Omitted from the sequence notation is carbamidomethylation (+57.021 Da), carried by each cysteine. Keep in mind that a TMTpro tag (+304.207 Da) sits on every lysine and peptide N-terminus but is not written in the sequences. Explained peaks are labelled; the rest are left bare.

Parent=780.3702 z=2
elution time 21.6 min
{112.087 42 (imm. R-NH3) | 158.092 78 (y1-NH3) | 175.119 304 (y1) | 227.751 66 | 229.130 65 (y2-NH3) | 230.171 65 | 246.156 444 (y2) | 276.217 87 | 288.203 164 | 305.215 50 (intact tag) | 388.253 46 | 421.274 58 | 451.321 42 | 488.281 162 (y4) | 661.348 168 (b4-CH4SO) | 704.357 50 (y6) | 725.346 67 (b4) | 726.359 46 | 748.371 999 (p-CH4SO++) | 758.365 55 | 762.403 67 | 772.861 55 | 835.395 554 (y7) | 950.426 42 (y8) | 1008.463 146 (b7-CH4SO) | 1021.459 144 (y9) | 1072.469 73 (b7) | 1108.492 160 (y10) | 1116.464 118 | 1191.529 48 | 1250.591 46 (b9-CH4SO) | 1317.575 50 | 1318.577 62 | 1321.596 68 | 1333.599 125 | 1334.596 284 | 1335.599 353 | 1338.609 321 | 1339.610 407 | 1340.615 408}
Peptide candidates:
- M[Oxidation]SADMSEIEAR (0.99)
Elemental formula: C56[13C]7H107N15[15N]2O24S2
Share of listed intensity explained: 55%
From protein: Mitogen-activated protein kinase kinase kinase 7 (MAP3K7, O43318)
Location: 388-398
Neutral mass: 1558.726 Da

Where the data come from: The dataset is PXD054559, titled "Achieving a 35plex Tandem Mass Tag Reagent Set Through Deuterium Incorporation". The sample derives from Homo sapiens. Sample conditions: material: cells. Enzyme: trypsin. Frag. method: HCD.